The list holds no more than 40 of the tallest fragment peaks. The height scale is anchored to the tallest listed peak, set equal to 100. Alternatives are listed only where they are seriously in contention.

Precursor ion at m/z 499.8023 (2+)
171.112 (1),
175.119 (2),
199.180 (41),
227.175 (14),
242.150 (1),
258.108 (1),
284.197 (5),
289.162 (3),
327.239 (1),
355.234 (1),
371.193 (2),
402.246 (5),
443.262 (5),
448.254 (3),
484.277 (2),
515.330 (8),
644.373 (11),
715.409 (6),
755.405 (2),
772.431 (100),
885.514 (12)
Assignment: LLGAELLNR (prob. 99%)
Mods: none
Bond coverage: 8 of 8
Observed mass: 997.590 Da
Residues the ladder does not order: none
Ion assignments: y1 at 175.119 | y2 at 289.162 | y3 at 402.246 | y4 at 515.330 | y5 at 644.373 | y6 at 715.409 | y7 at 772.431 | y8 at 885.514 | y8^2 at 443.262 | b2 at 227.175 | b3 at 284.197 | b4 at 355.234 | b5 at 484.277 | y7-NH3 at 755.405 | a2 at 199.180 | a4 at 327.239 | internal LG at 171.112 | internal LGA at 242.150 | internal GAE at 258.108 | internal LGAE at 371.193

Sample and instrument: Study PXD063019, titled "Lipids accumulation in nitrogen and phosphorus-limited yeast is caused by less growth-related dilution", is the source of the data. The study's record names Yarrowia lipolytica and Rhodotorula toruloides. The sample: strain: IFO0880; material: cells; method: label-free data-dependent acquisition, Orbitrap Fusion Lumos. Enzymatic digestion was performed using trypsin. Note that fragmentation was by HCD.